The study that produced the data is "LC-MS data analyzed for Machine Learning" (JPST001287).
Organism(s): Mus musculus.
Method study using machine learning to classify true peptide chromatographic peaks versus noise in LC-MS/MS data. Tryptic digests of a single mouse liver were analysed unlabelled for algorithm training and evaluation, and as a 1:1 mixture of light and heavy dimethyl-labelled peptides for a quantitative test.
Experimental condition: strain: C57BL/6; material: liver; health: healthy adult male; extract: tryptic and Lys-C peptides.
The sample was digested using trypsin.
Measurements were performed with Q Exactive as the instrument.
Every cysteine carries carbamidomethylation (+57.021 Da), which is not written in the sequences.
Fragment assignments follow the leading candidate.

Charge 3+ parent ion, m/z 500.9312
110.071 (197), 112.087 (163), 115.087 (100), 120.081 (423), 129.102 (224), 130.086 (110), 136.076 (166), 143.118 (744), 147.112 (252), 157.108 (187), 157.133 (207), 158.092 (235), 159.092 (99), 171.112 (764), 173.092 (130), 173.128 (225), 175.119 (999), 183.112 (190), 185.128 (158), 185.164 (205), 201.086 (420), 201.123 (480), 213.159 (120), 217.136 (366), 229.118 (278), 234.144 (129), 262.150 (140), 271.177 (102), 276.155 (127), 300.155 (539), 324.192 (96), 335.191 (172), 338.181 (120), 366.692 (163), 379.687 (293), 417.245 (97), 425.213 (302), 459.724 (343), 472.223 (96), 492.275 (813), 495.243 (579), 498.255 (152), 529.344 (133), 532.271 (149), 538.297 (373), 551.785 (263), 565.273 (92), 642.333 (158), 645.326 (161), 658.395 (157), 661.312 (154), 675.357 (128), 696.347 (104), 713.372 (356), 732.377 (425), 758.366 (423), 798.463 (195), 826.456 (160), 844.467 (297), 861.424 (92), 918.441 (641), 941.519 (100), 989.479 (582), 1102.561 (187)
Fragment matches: {"175.119": "y1", "262.150": "y2", "425.213": "y3", "538.297": "y4", "675.357": "y5", "338.181": "y5^2", "732.377": "y6", "366.692": "y6^2", "861.424": "y7", "918.441": "y8", "459.724": "y8^2", "989.479": "y9", "495.243": "y9^2", "1102.561": "y10", "551.785": "y10^2", "171.112": "b2", "300.155": "b3", "157.108": "y1-18", "158.092": "y1-17", "143.118": "a2", "157.133": "int LA-28", "173.092": "int AE-28", "185.128": "int LA", "185.164": "int VL-28", "201.086": "int AE", "201.123": "int EV-28", "213.159": "int VL", "229.118": "int EV", "110.071": "Imm-H", "112.087": "Imm-R-17", "136.076": "Imm-Y"}
ID: VAEVLAGEGHLYSR - 0.99
Monoisotopic mass: 1499.7732 Da | Error: -1.0 ppm | Bonds covered: 12 of 13 | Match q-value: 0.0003 | Protein: Fatty acid synthase (Fasn, P19096) | Species: Mus musculus | Order taken from the database: V1-A2
Probable co-eluting peptide: RWEVAALR, charge 2, m/z 500.79; its peaks: y5 529.344, b5 642.333, b6 713.372, b7 826.456, y7 844.467